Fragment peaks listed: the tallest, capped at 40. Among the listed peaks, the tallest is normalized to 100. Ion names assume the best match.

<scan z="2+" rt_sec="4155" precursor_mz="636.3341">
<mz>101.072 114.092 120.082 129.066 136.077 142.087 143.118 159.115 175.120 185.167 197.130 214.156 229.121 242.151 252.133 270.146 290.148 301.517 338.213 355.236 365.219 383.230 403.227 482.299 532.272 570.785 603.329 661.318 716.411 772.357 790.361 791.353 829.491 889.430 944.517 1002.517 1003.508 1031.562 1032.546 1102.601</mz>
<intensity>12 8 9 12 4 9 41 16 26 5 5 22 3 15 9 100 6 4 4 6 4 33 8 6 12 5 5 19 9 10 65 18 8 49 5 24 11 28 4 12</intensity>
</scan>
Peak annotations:
ion	m/z
Imm-Q	101.07
a1	114.09
b1	142.09
y1	175.12
VE internal	229.12
a2	242.15
b2-H2O	252.13
b2	270.15
y2	290.15
a3	355.24
b3-H2O	365.22
b3	383.23
y3	403.23
b4	482.30
y4	532.27
y5	661.32
y6-H2O	772.36
y6	790.36
y7	889.43
y8	1002.52
Proposed peptide: [Formyl]-IQLVEEELDR - 85%
Modified residues: formylation on the N-terminus
Chemical formula: C54H90N14O21
Precursor error: +10.3 ppm
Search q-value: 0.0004
Observed mass: 1270.654 Da

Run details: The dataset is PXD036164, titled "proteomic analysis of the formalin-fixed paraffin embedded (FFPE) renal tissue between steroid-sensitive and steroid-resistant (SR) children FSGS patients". The sample was sourced from Homo sapiens. Sample conditions: material: kidney biopsy, formalin-fixed paraffin-embedded; clinical group: focal segmental glomerulosclerosis (children). Enzymatic digestion was performed using trypsin. Spectra from Q Exactive HF, fragmentation method HCD.